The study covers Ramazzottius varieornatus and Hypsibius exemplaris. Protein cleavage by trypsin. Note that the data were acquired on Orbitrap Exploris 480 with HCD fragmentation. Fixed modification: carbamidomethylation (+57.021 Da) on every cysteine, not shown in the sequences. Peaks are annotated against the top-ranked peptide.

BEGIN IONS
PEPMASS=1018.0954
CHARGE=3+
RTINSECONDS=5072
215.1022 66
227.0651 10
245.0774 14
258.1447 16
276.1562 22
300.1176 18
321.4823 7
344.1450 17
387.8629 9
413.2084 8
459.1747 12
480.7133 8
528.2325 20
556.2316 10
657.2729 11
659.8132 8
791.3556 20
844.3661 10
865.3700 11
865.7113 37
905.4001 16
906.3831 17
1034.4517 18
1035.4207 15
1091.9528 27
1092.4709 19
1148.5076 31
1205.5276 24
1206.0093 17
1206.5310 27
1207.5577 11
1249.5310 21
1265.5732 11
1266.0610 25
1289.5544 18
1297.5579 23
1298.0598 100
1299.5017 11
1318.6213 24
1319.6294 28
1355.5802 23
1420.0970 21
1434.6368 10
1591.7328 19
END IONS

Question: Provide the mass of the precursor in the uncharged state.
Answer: The m/z less the proton mass (1.00728), all multiplied by 3, is 3051.264 Da.

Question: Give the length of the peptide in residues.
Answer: The peptide has 27 residues.

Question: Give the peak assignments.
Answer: 215.1022 -> b(2) | 1148.5076 -> y(9) | 1319.6294 -> y(11) iso1 | 1206.5310 -> y(10) iso1 | 1205.5276 -> y(10) | 1318.6213 -> y(11) | 1297.5579 -> y(23)^2 | 276.1562 -> y(2) | 791.3556 -> y(6) | 528.2325 -> a(5) | 1591.7328 -> y(14) | 300.1176 -> internal DPS | 344.1450 -> b(3) | 906.3831 -> y(7) | 258.1447 -> y(2)-H2O | 905.4001 -> y(16)^2 | 1035.4207 -> y(8) | 459.1747 -> b(4) | 657.2729 -> internal PSDLDE | 556.2316 -> b(5) | 659.8132 -> y(11)^2

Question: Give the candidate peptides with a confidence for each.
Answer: DVEDPSDLDEQAM[Oxidation]SADLGLEDERDDEK (99%)

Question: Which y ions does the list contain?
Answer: y2, y6, y7, y8, y9, y10, y11, y14, y16 and y23.

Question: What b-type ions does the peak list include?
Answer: b2, b3, b4 and b5.

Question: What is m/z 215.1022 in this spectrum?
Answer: Peak at m/z 215.1022, assigned b(2): the first 2 residues (DV), charge 1+.

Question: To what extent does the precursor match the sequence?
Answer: Calculation gives m/z 1018.0947, hence an error of +0.7 ppm.